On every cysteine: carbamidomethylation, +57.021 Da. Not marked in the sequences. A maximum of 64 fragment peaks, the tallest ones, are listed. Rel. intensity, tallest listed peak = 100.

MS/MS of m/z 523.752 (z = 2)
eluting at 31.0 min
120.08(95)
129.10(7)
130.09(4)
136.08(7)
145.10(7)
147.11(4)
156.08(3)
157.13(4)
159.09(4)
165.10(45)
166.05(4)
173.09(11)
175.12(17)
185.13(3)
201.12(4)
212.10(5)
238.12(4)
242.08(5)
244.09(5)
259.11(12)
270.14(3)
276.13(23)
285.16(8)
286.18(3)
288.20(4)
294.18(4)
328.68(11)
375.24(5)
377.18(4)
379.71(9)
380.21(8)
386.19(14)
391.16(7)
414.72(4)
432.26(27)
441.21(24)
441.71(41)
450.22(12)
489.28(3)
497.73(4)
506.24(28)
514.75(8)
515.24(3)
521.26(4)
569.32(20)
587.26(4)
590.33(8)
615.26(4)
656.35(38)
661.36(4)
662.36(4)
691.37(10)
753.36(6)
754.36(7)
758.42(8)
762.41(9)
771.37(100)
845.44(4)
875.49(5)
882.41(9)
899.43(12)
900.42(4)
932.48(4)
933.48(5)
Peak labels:
175.12	y1
288.20	y2
375.24	y3
432.26	y4
569.32	y5
285.16	y5++
656.35	y6
328.68	y6++
771.37	y7
386.19	y7++
899.43	y8
450.22	y8++
276.13	b2
391.16	b3
615.26	b5
753.36	y7-H2O
754.36	y7-NH3
377.18	y7-H2O++
882.41	y8-NH3
441.21	y8-H2O++
441.71	y8-NH3++
259.11	b2-NH3
514.75	prec-H2O++
515.24	prec-NH3++
201.12	int. SI
244.09	int. QD
120.08	Imm-F
Candidate peptides:
  FQDSHGSIR (0.99)
Chemical formula: C44H67N15O15
Calculated mass: 1045.4941 Da
Protein match: Fucose-specific lectin (fleA, Q2UNX8)
Location: 28-36
Species: Aspergillus oryzae
Precursor neutral mass: 1045.489 Da
Termini: one end was not made by the enzyme

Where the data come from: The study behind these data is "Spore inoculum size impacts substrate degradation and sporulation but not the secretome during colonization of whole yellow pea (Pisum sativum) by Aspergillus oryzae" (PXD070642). Organisms in this study: Lathyrus oleraceus and Aspergillus oryzae RIB40. Experimental condition: material: aqueous extract of colonized pea; time: 7 days; medium: whole yellow pea (solid-state fermentation). The digest was prepared with trypsin. Analysis was carried out on Orbitrap Exploris 480.